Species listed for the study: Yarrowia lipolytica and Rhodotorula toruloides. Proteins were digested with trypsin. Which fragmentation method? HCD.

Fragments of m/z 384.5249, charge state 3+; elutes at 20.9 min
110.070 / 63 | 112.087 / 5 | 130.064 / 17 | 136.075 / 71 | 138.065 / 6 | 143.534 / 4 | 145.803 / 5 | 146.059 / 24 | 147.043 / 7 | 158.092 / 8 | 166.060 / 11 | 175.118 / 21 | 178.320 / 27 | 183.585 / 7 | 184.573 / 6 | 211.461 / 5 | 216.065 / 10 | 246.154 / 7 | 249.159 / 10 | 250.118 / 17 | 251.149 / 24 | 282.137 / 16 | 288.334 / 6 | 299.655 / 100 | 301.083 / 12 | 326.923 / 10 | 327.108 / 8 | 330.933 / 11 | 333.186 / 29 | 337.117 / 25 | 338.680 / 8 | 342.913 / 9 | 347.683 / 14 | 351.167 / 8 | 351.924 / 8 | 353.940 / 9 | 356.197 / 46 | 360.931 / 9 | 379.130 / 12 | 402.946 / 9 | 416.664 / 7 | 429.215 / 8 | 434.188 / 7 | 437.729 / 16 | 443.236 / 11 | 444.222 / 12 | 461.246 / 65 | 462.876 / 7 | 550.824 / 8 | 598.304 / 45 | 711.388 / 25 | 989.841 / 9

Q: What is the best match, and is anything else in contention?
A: NYYLHQSAR, 99%

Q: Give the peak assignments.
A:
  175.118 y_1
  246.154 y_2
  333.186 y_3
  461.246 y_4
  598.304 y_5
  299.655 y_5++
  711.388 y_6
  356.197 y_6++
  437.729 y_7++
  158.092 y_1-NH3
  443.236 y_4-H2O
  444.222 y_4-NH3
  347.683 y_6-NH3++
  429.215 y_7-NH3++
  250.118 a_2
  251.149 int LH
  110.070 imm. H
  112.087 imm. R-NH3
  136.075 imm. Y

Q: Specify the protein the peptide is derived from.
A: ATP-dependent RNA helicase (RHTO0S_02e02652g, A0A061AME2, Rhodotorula toruloides), residues 522 to 530 (shared; other genes: 3).

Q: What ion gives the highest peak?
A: m/z 299.655 is due to y_5++, that is, the last 5 residues (HQSAR), charge 2+.

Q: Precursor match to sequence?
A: Error in ppm: +0.8 (calculated m/z 384.5246).

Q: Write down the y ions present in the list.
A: y1, y2, y3, y4, y5, y6 and y7.